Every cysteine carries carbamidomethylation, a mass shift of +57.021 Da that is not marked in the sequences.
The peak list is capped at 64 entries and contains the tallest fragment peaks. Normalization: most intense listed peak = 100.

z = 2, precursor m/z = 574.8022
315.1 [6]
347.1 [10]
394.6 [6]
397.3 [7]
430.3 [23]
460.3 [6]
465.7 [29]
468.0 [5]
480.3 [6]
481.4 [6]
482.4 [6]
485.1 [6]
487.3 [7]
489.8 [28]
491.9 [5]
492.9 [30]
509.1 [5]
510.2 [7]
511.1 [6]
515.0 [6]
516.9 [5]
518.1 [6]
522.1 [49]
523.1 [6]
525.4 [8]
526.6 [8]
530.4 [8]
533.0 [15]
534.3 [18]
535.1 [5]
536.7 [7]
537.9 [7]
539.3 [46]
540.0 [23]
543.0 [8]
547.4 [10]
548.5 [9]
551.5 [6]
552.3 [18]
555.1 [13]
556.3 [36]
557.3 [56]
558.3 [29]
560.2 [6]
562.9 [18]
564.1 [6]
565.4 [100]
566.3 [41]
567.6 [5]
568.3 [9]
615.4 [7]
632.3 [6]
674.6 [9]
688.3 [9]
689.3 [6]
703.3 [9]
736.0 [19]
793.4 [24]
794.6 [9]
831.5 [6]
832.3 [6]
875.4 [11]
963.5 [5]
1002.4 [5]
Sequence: AVM[+15.9949]ESGAAVAVK
Conf.: firm
Modified residues: oxidation on M3 | Mass error: -0.8 ppm | Cleavages seen: 6 of 11 | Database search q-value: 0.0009 | Residues the ladder does not order: E4-S5, G6-A7, A8-V11
What each peak is:
315.1 [6] none
347.1 [10] none
394.6 [6] none
397.3 [7] none
430.3 [23] none
460.3 [6] none
465.7 [29] none
468.0 [5] none
480.3 [6] none
481.4 [6] none
482.4 [6] none
485.1 [6] none
487.3 [7] y5
489.8 [28] y10 2+
491.9 [5] none
492.9 [30] none
509.1 [5] none
510.2 [7] none
511.1 [6] none
515.0 [6] none
516.9 [5] none
518.1 [6] none
522.1 [49] none
523.1 [6] none
525.4 [8] none
526.6 [8] none
530.4 [8] none
533.0 [15] none
534.3 [18] b5
535.1 [5] b5 iso1
536.7 [7] none
537.9 [7] none
539.3 [46] y11 2+
540.0 [23] none
543.0 [8] none
547.4 [10] none
548.5 [9] none
551.5 [6] none
552.3 [18] none
555.1 [13] none
556.3 [36] none
557.3 [56] none
558.3 [29] none
560.2 [6] none
562.9 [18] none
564.1 [6] none
565.4 [100] p-H2O 2+
566.3 [41] none
567.6 [5] none
568.3 [9] none
615.4 [7] y7
632.3 [6] none
674.6 [9] none
688.3 [9] none
689.3 [6] none
703.3 [9] none
736.0 [19] none
793.4 [24] none
794.6 [9] none
831.5 [6] y9
832.3 [6] none
875.4 [11] a10
963.5 [5] none
1002.4 [5] b11

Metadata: Proteolysis was carried out with trypsin. Method used for fragmentation: CID. MS2 resolution: low (0.5 m/z tolerance).